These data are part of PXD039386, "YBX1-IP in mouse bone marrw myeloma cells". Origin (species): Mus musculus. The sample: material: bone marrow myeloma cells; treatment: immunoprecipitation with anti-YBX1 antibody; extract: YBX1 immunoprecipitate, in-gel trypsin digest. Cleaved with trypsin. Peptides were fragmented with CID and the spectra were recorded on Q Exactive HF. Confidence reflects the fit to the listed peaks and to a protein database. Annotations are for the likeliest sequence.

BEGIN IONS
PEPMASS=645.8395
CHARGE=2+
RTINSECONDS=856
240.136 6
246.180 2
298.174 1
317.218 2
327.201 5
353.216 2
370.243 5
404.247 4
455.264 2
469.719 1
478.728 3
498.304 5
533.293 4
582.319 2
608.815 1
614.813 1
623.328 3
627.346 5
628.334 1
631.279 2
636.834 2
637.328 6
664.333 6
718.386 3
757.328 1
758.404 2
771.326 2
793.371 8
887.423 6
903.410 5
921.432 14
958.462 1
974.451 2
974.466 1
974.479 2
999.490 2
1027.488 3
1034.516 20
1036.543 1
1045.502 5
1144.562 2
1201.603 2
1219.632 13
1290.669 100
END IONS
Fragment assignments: y2 +VK at 246.180, y3 +A at 317.218, y4 +S at 404.247, y5 +E at 533.293, y6 +M at 664.333, y7 +E at 793.371, y8 +Q at 921.432, y9 +L at 1034.516, y10 +K(cam) at 1219.632, b3 +AK(cam)L at 370.243, b4 +Q at 498.304, b5 +E at 627.346, b7 +ME at 887.423, b8 +S at 974.466, b9 +A at 1045.502, b10 +V at 1144.562, y8-H2O at 903.410, y10-H2O at 1201.603, b2-NH3 at 240.136, b3-NH3 at 353.216, b8-H2O^2+ at 478.728, b9-H2O at 1027.488, precursor-H2O^2+ at 636.834, precursor-NH3^2+ at 637.328, precursor at 1290.669
Putative peptide: AK(cam)LQEMESAVK
Conf.: 45%
Other possibilities: (cam)-AKLQEMESAVK 45%
Protein: Myosin-9 (Myh9, Q8VDD5)